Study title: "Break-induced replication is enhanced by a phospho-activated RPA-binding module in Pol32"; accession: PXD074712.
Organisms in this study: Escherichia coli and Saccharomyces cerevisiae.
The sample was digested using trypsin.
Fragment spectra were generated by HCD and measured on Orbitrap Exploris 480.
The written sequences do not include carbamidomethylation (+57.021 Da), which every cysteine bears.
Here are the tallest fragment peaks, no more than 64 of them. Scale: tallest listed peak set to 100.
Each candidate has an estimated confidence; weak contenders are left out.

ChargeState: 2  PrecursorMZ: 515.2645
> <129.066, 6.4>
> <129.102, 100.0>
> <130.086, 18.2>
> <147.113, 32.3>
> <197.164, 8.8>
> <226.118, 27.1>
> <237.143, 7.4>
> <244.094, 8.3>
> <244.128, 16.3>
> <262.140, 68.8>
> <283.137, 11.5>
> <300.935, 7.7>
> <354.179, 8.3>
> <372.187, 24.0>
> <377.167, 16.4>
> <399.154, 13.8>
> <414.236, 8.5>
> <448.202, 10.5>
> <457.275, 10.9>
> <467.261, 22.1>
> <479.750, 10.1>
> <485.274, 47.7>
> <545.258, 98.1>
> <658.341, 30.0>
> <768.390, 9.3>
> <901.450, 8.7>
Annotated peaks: 147.113: y1 +K, 262.140: y2 +D, 377.167: y3 +D, 448.202: y4 +A, 545.258: y5 +P, 658.341: y6 +L, 479.750: y9^2+ +GDK, 129.066: b2 +AG, 244.094: b3 +D, 372.187: b4 +K, 485.274: b5 +L, 768.390: b8 +PAD, 129.102: y1-H2O, 130.086: y1-NH3, 244.128: y2-H2O, 354.179: b4-H2O, 467.261: b5-H2O, 457.275: a5, 399.154: int. PADD, 414.236: int. GDKL
Putative peptide: AGDKLPADDK
Confidence: confident
Other contenders: none
Modifications: none; Elemental formula: C43H72N12O17; Theoretical neutral mass: 1028.5138 Da; Precursor mass error: +0.6 ppm; Intensity explained: 89%; Peptide ends: one end was not made by the enzyme; Residues whose order the peaks leave open: none